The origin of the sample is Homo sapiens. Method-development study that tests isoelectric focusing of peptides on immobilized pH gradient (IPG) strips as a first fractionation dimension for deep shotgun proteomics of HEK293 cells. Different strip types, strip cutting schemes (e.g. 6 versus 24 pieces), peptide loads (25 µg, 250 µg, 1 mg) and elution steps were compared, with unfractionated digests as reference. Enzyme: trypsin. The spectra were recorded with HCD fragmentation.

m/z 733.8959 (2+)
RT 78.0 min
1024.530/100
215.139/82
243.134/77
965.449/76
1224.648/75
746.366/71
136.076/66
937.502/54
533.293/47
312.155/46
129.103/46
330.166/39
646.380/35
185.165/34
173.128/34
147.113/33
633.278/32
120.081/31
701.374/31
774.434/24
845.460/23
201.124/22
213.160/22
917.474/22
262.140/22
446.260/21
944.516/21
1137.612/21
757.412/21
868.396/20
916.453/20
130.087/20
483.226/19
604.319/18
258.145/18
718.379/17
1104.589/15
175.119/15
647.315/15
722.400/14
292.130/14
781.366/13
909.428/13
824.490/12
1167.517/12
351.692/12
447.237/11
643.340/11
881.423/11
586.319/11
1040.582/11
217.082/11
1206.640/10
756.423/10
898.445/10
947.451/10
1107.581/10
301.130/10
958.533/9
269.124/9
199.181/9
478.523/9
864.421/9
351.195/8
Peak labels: y1-H2O (129.103), y1-NH3 (130.087), immonium Y (136.076), y1 (147.113), internal SL-CO (173.128), internal SL (201.124), a2 (215.139), internal ES (217.082), b2 (243.134), y2-H2O (258.145), internal YQ (292.130), b3-H2O (312.155), b3 (330.166), y4 (446.260), y5 (533.293), y11-NH3++ (604.319), y6 (646.380), y7-H2O (756.423), y7-NH3 (757.412), y7 (774.434), y8 (937.502), y9 (1024.530), y10 (1137.612), y11-H2O (1206.640), y11 (1224.648)
Best match: LESLSYQLSGLQ(deam)K (very strong)
Intensity explained: 56%
Organism: Homo sapiens
Observed mass: 1465.777 Da